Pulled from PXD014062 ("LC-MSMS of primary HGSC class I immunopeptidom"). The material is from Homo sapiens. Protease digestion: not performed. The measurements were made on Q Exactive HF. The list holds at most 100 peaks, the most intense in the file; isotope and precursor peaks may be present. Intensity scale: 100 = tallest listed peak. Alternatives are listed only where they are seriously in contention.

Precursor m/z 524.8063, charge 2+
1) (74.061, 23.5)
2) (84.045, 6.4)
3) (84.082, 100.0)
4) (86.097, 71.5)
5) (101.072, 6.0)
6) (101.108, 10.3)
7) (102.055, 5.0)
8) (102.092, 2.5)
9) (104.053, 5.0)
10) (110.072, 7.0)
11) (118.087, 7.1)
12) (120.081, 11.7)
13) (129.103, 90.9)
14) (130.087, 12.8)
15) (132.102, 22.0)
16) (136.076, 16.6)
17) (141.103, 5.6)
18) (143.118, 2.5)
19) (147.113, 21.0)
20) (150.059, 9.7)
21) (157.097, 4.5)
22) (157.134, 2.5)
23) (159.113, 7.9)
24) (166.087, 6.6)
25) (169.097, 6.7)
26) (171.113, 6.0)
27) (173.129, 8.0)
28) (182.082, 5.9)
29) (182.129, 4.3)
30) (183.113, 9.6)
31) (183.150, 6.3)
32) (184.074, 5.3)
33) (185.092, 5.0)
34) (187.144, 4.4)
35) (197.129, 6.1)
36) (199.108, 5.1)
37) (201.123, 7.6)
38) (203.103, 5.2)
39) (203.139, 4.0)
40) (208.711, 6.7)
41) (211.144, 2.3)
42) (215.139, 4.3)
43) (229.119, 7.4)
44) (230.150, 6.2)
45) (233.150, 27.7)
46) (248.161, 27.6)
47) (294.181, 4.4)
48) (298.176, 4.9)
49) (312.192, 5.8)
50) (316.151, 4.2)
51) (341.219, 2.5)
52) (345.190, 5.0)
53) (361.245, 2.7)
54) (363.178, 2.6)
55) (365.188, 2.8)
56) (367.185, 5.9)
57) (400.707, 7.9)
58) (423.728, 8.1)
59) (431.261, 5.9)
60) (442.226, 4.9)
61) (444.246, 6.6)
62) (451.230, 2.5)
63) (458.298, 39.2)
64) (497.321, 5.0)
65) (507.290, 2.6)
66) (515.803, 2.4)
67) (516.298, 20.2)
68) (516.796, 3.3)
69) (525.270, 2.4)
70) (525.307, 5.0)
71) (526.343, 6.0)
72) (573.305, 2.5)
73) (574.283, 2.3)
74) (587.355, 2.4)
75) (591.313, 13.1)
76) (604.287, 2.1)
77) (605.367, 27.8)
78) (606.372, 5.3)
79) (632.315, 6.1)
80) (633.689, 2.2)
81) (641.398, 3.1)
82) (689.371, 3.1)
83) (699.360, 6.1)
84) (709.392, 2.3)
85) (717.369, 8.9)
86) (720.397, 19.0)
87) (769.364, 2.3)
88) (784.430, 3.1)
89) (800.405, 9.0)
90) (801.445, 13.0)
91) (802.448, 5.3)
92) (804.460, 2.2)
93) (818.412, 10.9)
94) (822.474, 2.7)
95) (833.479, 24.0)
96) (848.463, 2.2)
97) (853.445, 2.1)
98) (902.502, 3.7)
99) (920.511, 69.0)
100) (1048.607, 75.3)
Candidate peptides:
1. KSIDFPLTK - near certain, 99%
Precursor mass error: +1.5 ppm
Explained intensity: 65%
Bonds covered: 8 of 8
Organism: Homo sapiens
Order not shown by the fragments: none
What each peak is:
mz,ion
74.061,imm T
84.082,imm K-17
86.097,imm L/I
101.108,a_1
120.081,imm F
129.103,y_1-18
130.087,y_1-17
147.113,y_1
199.108,b_2-17
230.150,y_2-18
248.161,y_2
294.181,y_5-18^2
312.192,b_3-17
316.151,internal-SID
361.245,y_3
444.246,b_4
458.298,y_4
515.803,precursor-18^2
516.298,precursor-17^2
516.796,precursor-17^2+i
573.305,b_5-18
574.283,b_5-17
587.355,y_5-18
591.313,b_5
605.367,y_5
606.372,y_5+i
720.397,y_6
784.430,b_7-17
801.445,b_7
802.448,b_7+i
833.479,y_7
902.502,b_8
920.511,y_8
1048.607,precursor